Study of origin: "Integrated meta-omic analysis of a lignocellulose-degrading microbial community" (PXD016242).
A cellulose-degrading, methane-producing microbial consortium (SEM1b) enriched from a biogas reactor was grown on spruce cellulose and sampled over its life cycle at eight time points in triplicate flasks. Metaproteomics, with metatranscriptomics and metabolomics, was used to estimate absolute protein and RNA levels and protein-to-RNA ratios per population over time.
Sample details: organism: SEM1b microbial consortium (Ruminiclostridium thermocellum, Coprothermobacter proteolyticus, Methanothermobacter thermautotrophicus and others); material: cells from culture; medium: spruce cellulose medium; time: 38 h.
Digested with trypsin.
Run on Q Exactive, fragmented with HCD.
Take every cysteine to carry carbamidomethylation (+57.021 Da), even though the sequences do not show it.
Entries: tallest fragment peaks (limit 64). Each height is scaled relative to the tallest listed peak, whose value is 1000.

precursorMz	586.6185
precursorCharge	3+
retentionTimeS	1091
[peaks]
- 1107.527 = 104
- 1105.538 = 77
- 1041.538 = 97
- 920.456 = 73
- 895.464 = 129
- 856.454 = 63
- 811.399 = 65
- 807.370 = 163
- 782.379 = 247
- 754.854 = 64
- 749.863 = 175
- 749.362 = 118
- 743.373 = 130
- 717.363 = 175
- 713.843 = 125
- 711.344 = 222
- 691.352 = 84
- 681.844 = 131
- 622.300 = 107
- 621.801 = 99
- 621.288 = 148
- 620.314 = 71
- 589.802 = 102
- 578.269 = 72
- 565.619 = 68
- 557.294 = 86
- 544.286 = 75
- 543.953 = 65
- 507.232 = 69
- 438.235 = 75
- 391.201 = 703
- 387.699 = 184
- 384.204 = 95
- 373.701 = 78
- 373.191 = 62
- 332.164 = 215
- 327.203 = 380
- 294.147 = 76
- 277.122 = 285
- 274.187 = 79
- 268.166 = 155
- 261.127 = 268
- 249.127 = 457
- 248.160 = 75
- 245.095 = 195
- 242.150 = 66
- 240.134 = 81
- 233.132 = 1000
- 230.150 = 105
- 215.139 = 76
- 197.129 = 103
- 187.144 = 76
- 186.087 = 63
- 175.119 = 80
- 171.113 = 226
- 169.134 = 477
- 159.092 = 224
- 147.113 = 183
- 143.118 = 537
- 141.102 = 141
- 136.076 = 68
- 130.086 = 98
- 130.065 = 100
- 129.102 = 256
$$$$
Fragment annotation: 147.113 = y1+; 294.147 = y2+; 391.201 = y3+; 621.288 = y5+; 807.370 = y6+; 920.456 = y7+; 1105.538 = y9+; 621.801 = y10++; 713.843 = y12++; 749.362 = y13++; 261.127 = b2+; 332.164 = b3+; 129.102 = y1-H2O+; 130.086 = y1-NH3+; 230.150 = y2-CH4SO+; 277.122 = y2-NH3+; 327.203 = y3-CH4SO+; 373.191 = y3-H2O+; 557.294 = y5-CH4SO+; 743.373 = y6-CH4SO+; 856.454 = y7-CH4SO+; 1041.538 = y9-CH4SO+; 589.802 = y10-CH4SO++; 681.844 = y12-CH4SO++; 717.363 = y13-CH4SO++; 197.129 = b2-CH4SO+; 268.166 = b3-CH4SO+; 233.132 = a2+; 507.232 = int(PSHGQ); 620.314 = int(PSHGQI); 159.092 = imm(W); 622.300 = y10++ isotope; 749.863 = y13++ isotope
Candidate peptides:
* M(+15.99)IAPSHGQIWTEPM(+15.99)K, 99%
Molecular formula: C77H120N20O23S2 | Theoretical neutral mass: 1756.8277 Da | Precursor error: +3.4 ppm | Intensity explained: 58% | Bonds covered: 10 of 14 | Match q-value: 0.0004 | Protein: Coenzyme F420H(2) oxidase (fpaA, O27404) | Measured neutral mass: 1756.834 Da | Order taken from the database: M1-I2, P4-S5, G7-Q8, T11-E12